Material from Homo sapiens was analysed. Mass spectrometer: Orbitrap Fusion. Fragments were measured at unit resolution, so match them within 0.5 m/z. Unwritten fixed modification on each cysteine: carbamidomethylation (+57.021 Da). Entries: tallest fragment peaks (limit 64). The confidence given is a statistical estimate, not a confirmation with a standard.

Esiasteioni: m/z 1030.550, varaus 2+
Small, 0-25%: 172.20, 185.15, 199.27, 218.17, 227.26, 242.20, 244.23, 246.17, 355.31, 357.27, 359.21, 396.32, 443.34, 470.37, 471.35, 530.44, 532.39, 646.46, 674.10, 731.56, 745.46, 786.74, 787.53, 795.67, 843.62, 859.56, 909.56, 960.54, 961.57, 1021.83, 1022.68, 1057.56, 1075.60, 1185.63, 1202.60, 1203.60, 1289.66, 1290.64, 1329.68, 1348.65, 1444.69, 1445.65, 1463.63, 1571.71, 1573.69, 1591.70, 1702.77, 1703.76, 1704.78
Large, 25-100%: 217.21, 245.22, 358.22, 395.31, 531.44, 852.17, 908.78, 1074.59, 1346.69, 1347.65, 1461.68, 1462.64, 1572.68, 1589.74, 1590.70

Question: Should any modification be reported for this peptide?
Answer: Yes, this peptide has a heavy SILAC label on K15 and a heavy SILAC label on R18.

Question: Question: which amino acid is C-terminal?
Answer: Arginine, i.e. R.

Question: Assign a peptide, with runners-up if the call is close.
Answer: MILIQDGSQNTNVDK(+8.01)PLR(+10.01) (0.99)

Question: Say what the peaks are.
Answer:
185.15,y1
217.21,a2
227.26,b2-H2O
245.22,b2
358.22,b3
359.21,b3 iso1
395.31,y3
396.32,y3 iso1
443.34,a4
471.35,b4
531.44,y4
532.39,y4 iso1
646.46,y5
674.10,y12 2+
731.56,y13 2+
745.46,y6
795.67,y14 2+
852.17,y15 2+
859.56,y7
908.78,y16 2+
960.54,y8
961.57,y8 iso1
1021.83,prec-H2O 2+
1057.56,y9-NH3
1074.59,y9
1075.60,y9 iso1
1185.63,y10-NH3
1202.60,y10
1203.60,y10 iso1
1289.66,y11
1290.64,y11 iso1
1329.68,y12-NH3
1346.69,y12
1347.65,y12 iso1
1444.69,y13-NH3
1445.65,y13-NH3 iso1
1461.68,y13
1462.64,y13 iso1
1571.71,y14-H2O
1572.68,y14-NH3
1573.69,y14-NH3 iso1
1589.74,y14
1590.70,y14 iso1
1702.77,y15
1703.76,y15 iso1

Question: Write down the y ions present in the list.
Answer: y1, y3, y4, y5, y6, y7, y8, y9, y10, y11, y12, y13, y14, y15 and y16.

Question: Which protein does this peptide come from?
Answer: Far upstream element-binding protein 2 (KHSRP, Q92945), residues 267 to 284.

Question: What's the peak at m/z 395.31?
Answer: The signal at m/z 395.31 is annotated y3: the last 3 residues (PLR), charge 1+.

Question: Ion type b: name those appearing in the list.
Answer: b2, b3 and b4.